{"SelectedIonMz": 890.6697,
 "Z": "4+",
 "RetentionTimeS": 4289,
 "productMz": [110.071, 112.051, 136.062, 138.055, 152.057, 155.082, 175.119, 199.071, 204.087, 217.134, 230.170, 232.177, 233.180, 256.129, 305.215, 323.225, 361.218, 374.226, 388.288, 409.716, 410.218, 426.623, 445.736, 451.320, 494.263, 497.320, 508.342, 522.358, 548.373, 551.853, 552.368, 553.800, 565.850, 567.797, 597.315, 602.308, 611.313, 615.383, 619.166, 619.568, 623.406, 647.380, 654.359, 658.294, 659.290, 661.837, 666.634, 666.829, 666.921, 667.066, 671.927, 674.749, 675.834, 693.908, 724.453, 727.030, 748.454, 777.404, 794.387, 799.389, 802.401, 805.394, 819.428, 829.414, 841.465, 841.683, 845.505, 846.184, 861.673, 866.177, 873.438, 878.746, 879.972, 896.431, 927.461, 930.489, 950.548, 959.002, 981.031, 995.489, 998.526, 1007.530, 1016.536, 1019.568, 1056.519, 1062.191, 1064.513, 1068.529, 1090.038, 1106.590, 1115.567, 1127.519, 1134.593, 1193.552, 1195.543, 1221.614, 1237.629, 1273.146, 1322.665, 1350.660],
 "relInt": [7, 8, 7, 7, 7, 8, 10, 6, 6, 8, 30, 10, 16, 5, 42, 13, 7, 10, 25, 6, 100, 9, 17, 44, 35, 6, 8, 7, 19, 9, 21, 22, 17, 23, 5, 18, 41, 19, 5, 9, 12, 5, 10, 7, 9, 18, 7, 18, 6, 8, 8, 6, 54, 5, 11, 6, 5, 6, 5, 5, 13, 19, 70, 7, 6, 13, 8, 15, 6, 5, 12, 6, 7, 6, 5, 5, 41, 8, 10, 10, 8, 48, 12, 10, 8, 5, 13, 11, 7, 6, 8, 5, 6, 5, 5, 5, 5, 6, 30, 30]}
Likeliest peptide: [+304.2071]-RGEGDAPFSEPGTTSTQRPS[+79.9663]S[+79.9663]PETATK[+304.2071] 0.40 / [+304.2071]-RGEGDAPFSEPGT[+79.9663]TSTQRPSS[+79.9663]PETATK[+304.2071] 0.25 / [+304.2071]-RGEGDAPFSEPGTTS[+79.9663]TQRPSS[+79.9663]PETATK[+304.2071] 0.05
Too few site-determining ions to place the modification firmly.
Observed mass: 3558.650 Da
Ions assigned under the best match: 451.320 y1, 552.368 y2, 623.406 y3, 724.453 y4, 950.548 y6, 647.380 b3, 819.428 b5, 410.218 b5(2+), 445.736 b6(2+), 494.263 b7(2+), 1134.593 b8, 567.797 b8(2+), 1221.614 b9, 611.313 b9(2+), 1350.660 b10, 675.834 b10(2+), 1090.038 b18(2+), 727.030 b18(3+), 1019.568 y7-H3PO4, 1056.519 y17-H3PO4(2+), 802.401 b5-NH3, 873.438 b6-NH3, 602.308 b9-H2O(2+), 666.829 b10-H2O(2+), 794.387 b13-H2O(2+), 1106.590 a8, 1322.665 a10, 866.177 p-H3PO4(4+), 155.082 int PG, 256.129 int PGT, 305.215 intact tag

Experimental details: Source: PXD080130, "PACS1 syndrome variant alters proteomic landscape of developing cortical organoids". Biological source: Homo sapiens. The sample: material: cortical organoids. Peptides were produced with trypsin as the protease. The measurements used Orbitrap Fusion Lumos as the mass spectrometer and HCD for fragmentation.